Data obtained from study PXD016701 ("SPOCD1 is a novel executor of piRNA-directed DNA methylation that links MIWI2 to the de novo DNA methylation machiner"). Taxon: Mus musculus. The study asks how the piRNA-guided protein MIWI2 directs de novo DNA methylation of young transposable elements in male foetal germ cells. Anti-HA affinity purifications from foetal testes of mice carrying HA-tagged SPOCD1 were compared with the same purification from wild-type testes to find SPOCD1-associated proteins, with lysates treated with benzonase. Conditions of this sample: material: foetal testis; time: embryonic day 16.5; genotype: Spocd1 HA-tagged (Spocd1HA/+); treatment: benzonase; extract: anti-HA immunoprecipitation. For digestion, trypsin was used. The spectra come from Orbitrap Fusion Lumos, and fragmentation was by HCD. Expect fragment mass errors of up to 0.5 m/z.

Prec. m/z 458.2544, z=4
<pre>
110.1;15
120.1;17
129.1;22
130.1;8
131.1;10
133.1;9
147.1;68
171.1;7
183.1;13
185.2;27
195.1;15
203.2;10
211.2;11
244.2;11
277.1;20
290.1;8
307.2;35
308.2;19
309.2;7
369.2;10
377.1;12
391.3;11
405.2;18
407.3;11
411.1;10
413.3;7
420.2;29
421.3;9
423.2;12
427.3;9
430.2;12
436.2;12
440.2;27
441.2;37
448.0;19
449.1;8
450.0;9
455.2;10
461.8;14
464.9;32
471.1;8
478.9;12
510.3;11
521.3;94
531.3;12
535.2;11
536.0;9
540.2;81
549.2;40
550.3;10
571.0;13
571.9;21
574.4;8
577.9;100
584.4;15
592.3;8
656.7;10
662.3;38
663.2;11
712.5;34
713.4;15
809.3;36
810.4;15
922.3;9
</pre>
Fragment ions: imm(H) = 110.1, imm(F) = 120.1, y1 = 147.1, a2 = 185.2, b2-H2O = 195.1, y2 = 307.2, y6(2+) = 405.2, b4 = 407.3, y3 = 420.2, y3 M+1 = 421.3, y7(2+) = 461.8, b12(3+) = 471.1, y8(2+) = 510.3, y12(3+) = 521.3, y4-H2O = 531.3, y13(3+) = 540.2, y4 = 549.2, y4 M+1 = 550.3, y9(2+) = 574.4, y14(3+) = 577.9, y5 = 662.3, y5 M+1 = 663.2, y11(2+) = 712.5, y6 or y13(2+) = 809.3
Possible sequences:
- VLGHFEKPLFLELC[Carbamidomethyl]K [99%]
PTMs: carbamidomethylation on C14
Elemental formula: C87H136N20O21S
Monoisotopic mass: 1828.9910 Da
Precursor error: -1.3 ppm
Protein's organism: Mus musculus
Order not fixed by the main ion series: F5-E6